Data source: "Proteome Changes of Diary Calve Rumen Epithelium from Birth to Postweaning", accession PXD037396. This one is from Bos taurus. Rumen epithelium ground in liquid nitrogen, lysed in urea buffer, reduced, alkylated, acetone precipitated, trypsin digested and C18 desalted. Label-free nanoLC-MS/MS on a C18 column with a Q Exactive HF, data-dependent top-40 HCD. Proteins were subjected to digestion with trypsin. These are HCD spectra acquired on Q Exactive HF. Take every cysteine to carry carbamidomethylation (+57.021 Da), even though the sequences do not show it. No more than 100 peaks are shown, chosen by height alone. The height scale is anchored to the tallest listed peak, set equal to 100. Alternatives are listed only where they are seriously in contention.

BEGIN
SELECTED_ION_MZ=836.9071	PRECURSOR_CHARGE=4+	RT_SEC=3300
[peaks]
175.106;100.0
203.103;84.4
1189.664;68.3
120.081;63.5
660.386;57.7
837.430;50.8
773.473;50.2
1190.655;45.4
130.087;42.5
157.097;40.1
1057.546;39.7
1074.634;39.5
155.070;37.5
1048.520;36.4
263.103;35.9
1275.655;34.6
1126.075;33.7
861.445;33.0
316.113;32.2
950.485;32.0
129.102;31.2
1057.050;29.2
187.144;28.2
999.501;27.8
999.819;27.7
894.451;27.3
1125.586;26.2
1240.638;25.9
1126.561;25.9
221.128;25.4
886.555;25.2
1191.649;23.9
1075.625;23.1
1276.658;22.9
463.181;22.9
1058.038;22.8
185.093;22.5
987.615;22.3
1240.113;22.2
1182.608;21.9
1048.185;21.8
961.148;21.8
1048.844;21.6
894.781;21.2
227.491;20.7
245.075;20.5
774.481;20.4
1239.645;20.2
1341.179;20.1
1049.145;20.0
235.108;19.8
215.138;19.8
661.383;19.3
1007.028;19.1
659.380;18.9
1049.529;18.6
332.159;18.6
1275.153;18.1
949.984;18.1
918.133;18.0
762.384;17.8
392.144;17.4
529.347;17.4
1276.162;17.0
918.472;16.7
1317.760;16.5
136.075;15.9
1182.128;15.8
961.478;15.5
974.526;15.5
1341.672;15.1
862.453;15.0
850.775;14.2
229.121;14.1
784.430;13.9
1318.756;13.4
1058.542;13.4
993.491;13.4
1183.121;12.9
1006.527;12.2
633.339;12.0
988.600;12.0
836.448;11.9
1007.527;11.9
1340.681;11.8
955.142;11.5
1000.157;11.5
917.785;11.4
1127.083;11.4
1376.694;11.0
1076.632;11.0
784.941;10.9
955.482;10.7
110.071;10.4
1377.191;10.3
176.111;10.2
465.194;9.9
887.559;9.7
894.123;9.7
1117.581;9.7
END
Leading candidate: TTFDEAMADLHTLSEDSYKDSTLIMQLLR
Estimated probability: 0.99
Modified residues: none; Precursor error: +1.2 ppm; Backbone bonds with an ion: 20 of 28; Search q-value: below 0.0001; Protein match: 14-3-3 protein sigma (SFN, Q0VC36); Organism: Bos taurus; Precursor neutral mass: 3343.599 Da
Explained peaks: 110.071 imm(H) | 120.081 imm(F) | 136.075 imm(Y) | 175.106 a2 | 176.111 a2 13C | 185.093 b2-H2O | 187.144 TL-CO internal | 203.103 b2 | 215.138 TL internal | 229.121 DL internal | 235.108 FD-CO internal | 245.075 DE internal | 263.103 FD internal | 316.113 DEA internal | 332.159 b3-H2O | 392.144 FDE internal | 463.181 FDEA internal | 465.194 b4 | 529.347 y4 | 659.380 y11²⁺ | 660.386 y5 | 661.383 y5 13C | 773.473 y6 | 774.481 y6 13C | 784.430 y13²⁺ | 886.555 y7 | 887.559 y7 13C | 894.123 y23³⁺ | 894.451 y23³⁺ 13C | 894.781 y23³⁺ 13C2 | 917.785 y24³⁺ | 949.984 y16²⁺ | 950.485 y16²⁺ 13C | 987.615 y8 | 1006.527 y17²⁺ | 1007.028 y17²⁺ 13C | 1007.527 y17²⁺ 13C2 | 1048.185 y27³⁺ | 1048.520 y27³⁺ 13C | 1057.050 y18²⁺ | 1057.546 y18²⁺ 13C | 1058.038 y18²⁺ 13C2 | 1058.542 y18²⁺ 13C3 | 1074.634 y9 | 1125.586 y19²⁺ | 1182.128 y20²⁺ | 1189.664 y10 | 1239.645 y21²⁺ | 1275.153 y22²⁺ | 1275.655 y22²⁺ 13C | 1276.162 y22²⁺ 13C2 | 1276.658 y22²⁺ 13C3 | 1317.760 y11 | 1318.756 y11 13C | 1340.681 y23²⁺ | 1341.179 y23²⁺ 13C | 1341.672 y23²⁺ 13C2